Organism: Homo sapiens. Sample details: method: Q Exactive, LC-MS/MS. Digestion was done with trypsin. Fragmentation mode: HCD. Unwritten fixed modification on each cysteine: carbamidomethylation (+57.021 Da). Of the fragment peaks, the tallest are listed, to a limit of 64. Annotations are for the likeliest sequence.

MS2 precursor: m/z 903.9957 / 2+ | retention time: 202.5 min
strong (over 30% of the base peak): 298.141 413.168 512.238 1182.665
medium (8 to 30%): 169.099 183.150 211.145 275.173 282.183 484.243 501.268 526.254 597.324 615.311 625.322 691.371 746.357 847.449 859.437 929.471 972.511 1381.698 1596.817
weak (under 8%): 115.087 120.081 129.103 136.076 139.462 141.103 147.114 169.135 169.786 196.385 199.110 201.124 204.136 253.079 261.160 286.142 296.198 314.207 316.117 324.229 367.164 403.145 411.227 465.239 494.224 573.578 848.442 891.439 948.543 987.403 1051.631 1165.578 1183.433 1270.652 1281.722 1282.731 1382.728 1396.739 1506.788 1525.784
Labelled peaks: {"147.114": "y1", "204.136": "y2", "275.173": "y3", "501.268": "y5", "615.311": "y6", "746.357": "y7", "859.437": "y8", "972.511": "y9", "1182.665": "y11", "1281.722": "y12", "1396.739": "y13", "1525.784": "y14", "1596.817": "y15", "847.449": "y16^2", "211.145": "b2", "282.183": "b3", "411.227": "b4", "526.254": "b5", "625.322": "b6", "948.543": "b9", "129.103": "y1-H2O", "484.243": "y5-NH3", "183.150": "a2", "597.324": "a6", "141.103": "internal PA-CO", "169.099": "internal PA", "298.141": "internal PAE", "316.117": "internal AED", "324.229": "internal PLL", "413.168": "internal PAED", "512.238": "internal PAEDV", "1282.731": "y12 iso1"}
Candidates: {"IPAEDVPLLLMNPEAGK": "firm"}
Mods: none | Precursor mass error: +9.5 ppm | Intensity explained: 79% | Backbone bonds with an ion: 14 of 16 | Protein: DNA-directed RNA polymerase III subunit RPC1 (POLR3A, O14802) | Protein's organism: Homo sapiens